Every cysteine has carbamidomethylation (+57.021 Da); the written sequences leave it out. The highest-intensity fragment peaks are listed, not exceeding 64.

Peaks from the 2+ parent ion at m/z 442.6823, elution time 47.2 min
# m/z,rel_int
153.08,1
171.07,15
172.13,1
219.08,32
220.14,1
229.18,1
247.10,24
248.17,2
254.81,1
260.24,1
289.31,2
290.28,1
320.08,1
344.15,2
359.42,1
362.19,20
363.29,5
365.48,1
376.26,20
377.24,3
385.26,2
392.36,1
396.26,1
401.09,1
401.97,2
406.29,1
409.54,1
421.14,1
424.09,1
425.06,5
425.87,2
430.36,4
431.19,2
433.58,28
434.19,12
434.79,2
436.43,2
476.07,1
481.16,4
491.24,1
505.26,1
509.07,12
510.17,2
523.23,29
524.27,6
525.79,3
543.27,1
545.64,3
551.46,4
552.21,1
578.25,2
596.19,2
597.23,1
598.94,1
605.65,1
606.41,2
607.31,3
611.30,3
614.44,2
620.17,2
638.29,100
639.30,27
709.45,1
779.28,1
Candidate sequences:
1) DMDFSNR | 99%
Modified residues: none
Theoretical neutral mass: 883.3494 Da
Error: +0.7 ppm
Intensity explained: 75%
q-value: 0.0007
Matched peaks: a2 = 219.08 | b2 = 247.10 | y2 = 289.31 | b3-H2O = 344.15 | b3 = 362.19 | b3 M+1 = 363.29 | y3 = 376.26 | y3 M+1 = 377.24 | prec-H2O++ = 433.58 | a4 = 481.16 | b4 = 509.07 | b4 M+1 = 510.17 | y4 = 523.23 | y4 M+1 = 524.27 | b5 = 596.19 | y5 = 638.29 | y5 M+1 = 639.30

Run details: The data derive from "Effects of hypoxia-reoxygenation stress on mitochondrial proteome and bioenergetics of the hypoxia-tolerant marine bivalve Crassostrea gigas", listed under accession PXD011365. The material is from Magallana gigas. The sample: material: gill mitochondria; extract: phosphoprotein-enriched mitochondrial proteins. For digestion, trypsin was used. Dissociation method: CID. Fragment masses are of low resolution, good to about 0.5 m/z.